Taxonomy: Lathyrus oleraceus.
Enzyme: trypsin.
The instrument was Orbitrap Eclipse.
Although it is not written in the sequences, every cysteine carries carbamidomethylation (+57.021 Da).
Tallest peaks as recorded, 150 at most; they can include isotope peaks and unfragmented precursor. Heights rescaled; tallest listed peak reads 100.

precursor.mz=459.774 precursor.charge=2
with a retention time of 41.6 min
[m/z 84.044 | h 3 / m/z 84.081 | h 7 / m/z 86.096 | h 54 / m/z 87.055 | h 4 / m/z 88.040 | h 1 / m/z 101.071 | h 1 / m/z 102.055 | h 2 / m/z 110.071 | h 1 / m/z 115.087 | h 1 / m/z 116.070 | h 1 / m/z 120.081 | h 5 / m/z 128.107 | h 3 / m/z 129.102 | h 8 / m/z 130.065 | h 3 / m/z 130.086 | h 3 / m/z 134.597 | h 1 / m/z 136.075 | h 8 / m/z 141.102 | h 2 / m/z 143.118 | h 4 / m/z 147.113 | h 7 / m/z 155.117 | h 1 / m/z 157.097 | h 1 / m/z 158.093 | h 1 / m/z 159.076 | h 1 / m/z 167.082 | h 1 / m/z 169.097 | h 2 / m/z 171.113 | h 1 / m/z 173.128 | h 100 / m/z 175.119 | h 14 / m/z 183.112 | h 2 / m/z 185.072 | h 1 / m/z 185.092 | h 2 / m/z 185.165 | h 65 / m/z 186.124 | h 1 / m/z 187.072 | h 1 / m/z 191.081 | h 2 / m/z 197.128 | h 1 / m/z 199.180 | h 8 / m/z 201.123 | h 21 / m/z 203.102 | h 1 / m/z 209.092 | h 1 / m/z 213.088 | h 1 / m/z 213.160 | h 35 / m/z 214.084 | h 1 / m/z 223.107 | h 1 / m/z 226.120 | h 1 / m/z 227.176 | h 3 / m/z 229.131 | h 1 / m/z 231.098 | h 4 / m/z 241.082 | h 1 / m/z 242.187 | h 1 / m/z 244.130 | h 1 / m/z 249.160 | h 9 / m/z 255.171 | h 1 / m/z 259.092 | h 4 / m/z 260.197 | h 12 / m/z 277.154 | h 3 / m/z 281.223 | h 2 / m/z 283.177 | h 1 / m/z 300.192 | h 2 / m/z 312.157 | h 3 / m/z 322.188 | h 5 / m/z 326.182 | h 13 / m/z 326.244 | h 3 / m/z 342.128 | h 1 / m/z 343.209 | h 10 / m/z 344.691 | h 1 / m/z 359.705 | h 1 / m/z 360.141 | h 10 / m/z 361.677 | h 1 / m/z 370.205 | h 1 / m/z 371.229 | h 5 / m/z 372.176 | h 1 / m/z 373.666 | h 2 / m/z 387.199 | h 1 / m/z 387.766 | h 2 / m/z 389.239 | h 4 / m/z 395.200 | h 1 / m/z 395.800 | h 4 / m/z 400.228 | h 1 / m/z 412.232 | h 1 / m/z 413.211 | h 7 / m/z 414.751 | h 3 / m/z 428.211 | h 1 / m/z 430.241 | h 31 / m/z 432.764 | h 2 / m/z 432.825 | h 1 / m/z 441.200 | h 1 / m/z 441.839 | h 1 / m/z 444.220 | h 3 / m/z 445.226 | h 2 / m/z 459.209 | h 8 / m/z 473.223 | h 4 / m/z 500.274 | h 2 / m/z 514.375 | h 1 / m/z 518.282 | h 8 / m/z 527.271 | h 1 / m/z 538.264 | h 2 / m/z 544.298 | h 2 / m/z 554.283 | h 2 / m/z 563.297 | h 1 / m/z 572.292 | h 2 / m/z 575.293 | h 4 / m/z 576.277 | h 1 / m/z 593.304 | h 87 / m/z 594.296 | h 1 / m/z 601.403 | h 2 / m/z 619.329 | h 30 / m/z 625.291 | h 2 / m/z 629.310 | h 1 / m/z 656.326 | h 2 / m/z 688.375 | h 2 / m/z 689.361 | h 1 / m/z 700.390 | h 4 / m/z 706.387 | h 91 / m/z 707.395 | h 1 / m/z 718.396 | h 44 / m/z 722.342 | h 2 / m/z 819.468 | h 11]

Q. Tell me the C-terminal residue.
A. The residue is arginine (R).

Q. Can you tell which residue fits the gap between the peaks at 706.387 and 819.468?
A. gap=113.081; residue=leucine or isoleucine (L/I); residue mass=113.084

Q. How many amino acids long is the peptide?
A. Length: 8 residues.

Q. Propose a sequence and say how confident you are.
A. VLIYSPAR
P(correct): 0.99
Also possible: -

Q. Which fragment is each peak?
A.
y1	175.119
y3	343.209
y4	430.241
y5	593.304
y6	706.387
y7	819.468
b2	213.160
b3	326.244
y1-NH3	158.093
y2-NH3	229.131
y3-NH3	326.182
y4-H2O	412.232
y4-NH3	413.211
y5-H2O	575.293
y5-NH3	576.277
y6-H2O	688.375
y6-NH3	689.361
y6-H2O^2	344.691
a2	185.165
int. PA-CO	141.102
int. SP-CO	157.097
int. SP-H2O	167.082
int. PA	169.097
int. SP	185.092
int. LI-CO	199.180
int. LI	227.176
int. IY-CO	249.160
int. IY	277.154
immonium L/I	86.096
immonium Y	136.075
y6 iso1	707.395
Another precursor seems to contribute: SLVTEEIK (2+), giving y1 147.113, b2 201.123, y2 260.197, b3 300.192, y3 389.239, y4 518.282, y5 619.329, y6 718.396